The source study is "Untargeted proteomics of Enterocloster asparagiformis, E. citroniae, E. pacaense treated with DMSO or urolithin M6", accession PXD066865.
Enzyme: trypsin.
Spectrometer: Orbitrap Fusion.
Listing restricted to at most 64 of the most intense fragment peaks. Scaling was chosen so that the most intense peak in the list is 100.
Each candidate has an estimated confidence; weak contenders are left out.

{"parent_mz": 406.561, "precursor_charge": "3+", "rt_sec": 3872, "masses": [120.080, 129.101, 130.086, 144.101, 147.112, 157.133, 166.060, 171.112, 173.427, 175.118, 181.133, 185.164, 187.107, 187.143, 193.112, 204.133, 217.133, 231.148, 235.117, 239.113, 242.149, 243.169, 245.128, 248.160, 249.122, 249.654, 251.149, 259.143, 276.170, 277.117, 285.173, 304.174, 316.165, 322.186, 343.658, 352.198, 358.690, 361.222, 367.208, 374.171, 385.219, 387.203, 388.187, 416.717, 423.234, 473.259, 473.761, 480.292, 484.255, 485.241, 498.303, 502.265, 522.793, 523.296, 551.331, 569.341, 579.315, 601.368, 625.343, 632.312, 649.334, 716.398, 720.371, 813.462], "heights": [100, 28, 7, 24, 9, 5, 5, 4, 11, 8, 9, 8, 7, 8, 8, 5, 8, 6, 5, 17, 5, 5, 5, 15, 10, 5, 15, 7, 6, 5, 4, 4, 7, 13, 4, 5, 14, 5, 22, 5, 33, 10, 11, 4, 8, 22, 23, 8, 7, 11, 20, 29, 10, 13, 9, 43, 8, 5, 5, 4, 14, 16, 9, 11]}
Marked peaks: imm. F at 120.080 | y1-H2O at 129.101 | y1-NH3 at 130.086 | y1 at 147.112 | y3 2+ at 193.112 | internal PF-CO at 217.133 | internal HT at 239.113 | internal PF at 245.128 | y2 at 248.160 | internal FE-CO at 249.122 | y4 2+ at 249.654 | internal IH at 251.149 | b2-NH3 at 259.143 | b2 at 276.170 | internal FE at 277.117 | y5 2+ at 285.173 | b5-H2O 2+ at 316.165 | internal AIH at 322.186 | internal IHT at 352.198 | y3-H2O at 367.208 | internal FEP at 374.171 | y3 at 385.219 | b3-H2O at 387.203 | b3-NH3 at 388.187 | internal AIHT at 423.234 | y4-H2O at 480.292 | b4-H2O at 484.255 | b4-NH3 at 485.241 | y4 at 498.303 | b4 at 502.265 | y5-H2O at 551.331 | y5 at 569.341 | b5-NH3 at 632.312 | b5 at 649.334 | b6 at 720.371 | y7 at 813.462
Candidate: KFEPFAIHTK
Posterior probability: 99%
Close rivals: n/a
Modified residues: none
Elemental formula: C59H88N14O14
Calculated mass: 1216.6604 Da
Backbone bonds with an ion: 8 of 9
Neutral mass: 1216.661 Da
Residues whose order the peaks leave open: K1-F2